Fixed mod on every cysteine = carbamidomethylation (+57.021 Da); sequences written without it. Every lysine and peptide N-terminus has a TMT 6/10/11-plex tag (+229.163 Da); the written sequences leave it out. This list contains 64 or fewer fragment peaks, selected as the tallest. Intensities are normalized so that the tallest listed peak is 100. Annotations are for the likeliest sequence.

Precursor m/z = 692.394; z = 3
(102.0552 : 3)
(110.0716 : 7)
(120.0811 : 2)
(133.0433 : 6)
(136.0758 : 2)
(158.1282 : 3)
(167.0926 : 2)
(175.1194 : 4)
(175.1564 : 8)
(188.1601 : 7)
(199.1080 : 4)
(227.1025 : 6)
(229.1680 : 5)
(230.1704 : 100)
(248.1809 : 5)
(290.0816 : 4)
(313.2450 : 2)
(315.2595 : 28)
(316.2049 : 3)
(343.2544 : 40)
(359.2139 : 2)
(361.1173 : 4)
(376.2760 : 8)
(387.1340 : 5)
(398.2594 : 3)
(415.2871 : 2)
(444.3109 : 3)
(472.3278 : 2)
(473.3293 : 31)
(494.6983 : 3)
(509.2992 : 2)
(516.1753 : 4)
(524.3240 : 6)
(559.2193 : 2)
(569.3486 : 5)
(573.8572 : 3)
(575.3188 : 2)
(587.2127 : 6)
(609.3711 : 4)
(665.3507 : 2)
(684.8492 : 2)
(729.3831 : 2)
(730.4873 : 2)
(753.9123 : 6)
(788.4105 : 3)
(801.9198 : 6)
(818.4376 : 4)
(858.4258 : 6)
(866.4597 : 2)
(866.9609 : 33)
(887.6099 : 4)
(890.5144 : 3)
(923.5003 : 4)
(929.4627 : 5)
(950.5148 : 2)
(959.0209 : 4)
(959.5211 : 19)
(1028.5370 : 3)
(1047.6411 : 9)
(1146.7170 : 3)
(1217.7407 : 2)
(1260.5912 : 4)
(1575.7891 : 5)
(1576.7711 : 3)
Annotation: 376.2760 is y1 +K, 473.3293 is y2 +P, 887.6099 is y4 +GK, 444.3109 is y4(2+), 1047.6411 is y5 +C, 524.3240 is y5(2+), 1146.7170 is y6 +V, 573.8572 is y6(2+), 1217.7407 is y7 +A, 609.3711 is y7(2+), 753.9123 is y9(2+) +CE, 818.4376 is y10(2+) +E, 866.9609 is y11(2+) +P, 343.2544 is b1 +L, 569.3486 is b3 +PE, 729.3831 is b4 +C, 858.4258 is b5 +E, 929.4627 is b6 +A, 1028.5370 is b7 +V, 801.9198 is b10(2+) +CGK, 315.2595 is a1, 199.1080 is internal PE-28, 227.1025 is internal PE, 290.0816 is internal EC, 361.1173 is internal CEA, 387.1340 is internal PEC, 415.2871 is internal GK, 516.1753 is internal PECE, 575.3188 is internal CGK, 587.2127 is internal PECEA, 102.0552 is imm. E, 133.0433 is imm. C(cam), 230.1704 is intact tag
Likeliest peptide: LPECEAVCGKPK, 99%
Mods: only the fixed ones; Calculated monoisotopic mass: 2074.1524 Da; Observed mass: 2074.160 Da

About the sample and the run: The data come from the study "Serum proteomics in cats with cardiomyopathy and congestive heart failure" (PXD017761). The sample comes from Felis catus. Proteolytic enzyme: trypsin. The mass spectrometer used for acquisition was Q Exactive.